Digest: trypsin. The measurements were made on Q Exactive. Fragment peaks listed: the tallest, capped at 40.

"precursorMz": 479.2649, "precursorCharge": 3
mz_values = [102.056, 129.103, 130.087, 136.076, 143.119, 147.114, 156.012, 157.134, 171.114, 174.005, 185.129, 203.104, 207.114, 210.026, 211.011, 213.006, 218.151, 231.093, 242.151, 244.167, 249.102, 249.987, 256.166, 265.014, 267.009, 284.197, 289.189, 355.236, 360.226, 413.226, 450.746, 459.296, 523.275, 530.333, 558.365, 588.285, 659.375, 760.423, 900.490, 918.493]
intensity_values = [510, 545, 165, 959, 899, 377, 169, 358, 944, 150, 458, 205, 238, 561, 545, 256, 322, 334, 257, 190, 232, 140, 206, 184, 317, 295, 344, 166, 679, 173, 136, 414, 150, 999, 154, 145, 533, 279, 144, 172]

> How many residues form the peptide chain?
15 residues in total.

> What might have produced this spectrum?
VALAYGTTEAVAAAK, high, 99%

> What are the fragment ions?
E immonium 102.056
y1-H2O 129.103
y1-NH3 130.087
Y immonium 136.076
a2 143.119
y1 147.114
int. AL-CO 157.134
b2 171.114
int. AL 185.129
int. TT 203.104
y2 218.151
int. AVA 242.151
int. ALA 256.166
b3 284.197
y3 289.189
b4 355.236
y4 360.226
y10-H2O 2+ 450.746
y5 459.296
y6 530.333
y7 659.375
y8 760.423
y10-H2O 900.490
y10 918.493